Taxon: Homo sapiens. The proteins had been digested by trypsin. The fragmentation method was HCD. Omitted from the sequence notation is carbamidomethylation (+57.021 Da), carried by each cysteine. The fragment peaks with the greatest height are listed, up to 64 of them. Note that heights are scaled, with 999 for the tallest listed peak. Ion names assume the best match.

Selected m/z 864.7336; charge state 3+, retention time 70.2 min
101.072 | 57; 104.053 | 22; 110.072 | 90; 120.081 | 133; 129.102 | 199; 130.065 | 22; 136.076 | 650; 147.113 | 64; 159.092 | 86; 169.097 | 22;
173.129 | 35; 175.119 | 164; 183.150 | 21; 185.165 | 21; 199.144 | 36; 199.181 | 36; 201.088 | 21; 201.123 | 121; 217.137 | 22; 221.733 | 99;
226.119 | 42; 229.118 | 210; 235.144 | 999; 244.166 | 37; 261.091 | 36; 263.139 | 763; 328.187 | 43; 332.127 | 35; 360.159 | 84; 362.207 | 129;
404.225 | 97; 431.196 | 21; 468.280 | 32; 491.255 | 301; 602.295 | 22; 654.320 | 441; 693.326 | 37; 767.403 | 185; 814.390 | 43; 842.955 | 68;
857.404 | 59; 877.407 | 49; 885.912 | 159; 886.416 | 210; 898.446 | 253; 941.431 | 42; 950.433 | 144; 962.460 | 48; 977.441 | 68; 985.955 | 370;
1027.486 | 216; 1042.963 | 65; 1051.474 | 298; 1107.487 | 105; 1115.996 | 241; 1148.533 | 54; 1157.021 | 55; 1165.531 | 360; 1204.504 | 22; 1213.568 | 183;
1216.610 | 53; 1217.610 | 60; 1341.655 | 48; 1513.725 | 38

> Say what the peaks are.
175.119 y1 +R, 404.225 y4 +GAT, 654.320 y6 +YS, 767.403 y7 +I, 898.446 y8 +M, 1027.486 y9 +E, 1213.568 y10 +W, 1341.655 y11 +K, 857.404 y15++, 885.912 y16++ +G, 950.433 y17++ +E, 985.955 y18++ +A, 1115.996 y20++ +EM, 1165.531 y21++ +V, 263.139 b2 +YV, 362.207 b3 +V, 491.255 b4 +E, 693.326 b6 +MA, 1051.474 b18++, 877.407 y16-NH3++, 941.431 y17-H2O++, 977.441 y18-NH3++, 1107.487 y20-NH3++, 1157.021 y21-NH3++, 1042.963 b18-NH3++, 235.144 a2, 199.144 internal-VV, 201.088 internal-AE, 201.123 internal-VE-CO, 229.118 internal-VE, 261.091 internal-EM, 328.187 internal-VVE, 332.127 internal-EMA, 360.159 internal-VEM, 431.196 internal-VEMA, 104.053 M immonium, 136.076 Y immonium, 159.092 W immonium, 886.416 y16++ isotope

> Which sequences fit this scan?
YVVEMAEGSNGNKWEMIYSGATR
Estimated confidence: secure

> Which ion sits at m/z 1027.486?
The peak at m/z 1027.486 belongs to y9, i.e. the last 9 residues (EMIYSGATR), charge 1+.

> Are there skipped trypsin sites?
Yes, 1; the enzyme did not cut after K13.

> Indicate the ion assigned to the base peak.
That peak, m/z 235.144, is a2: the first 2 residues (YV), charge 1+, minus CO.

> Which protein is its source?
Fibronectin type-III domain-containing protein 3A (FNDC3A, Q9Y2H6), residues 599 to 621.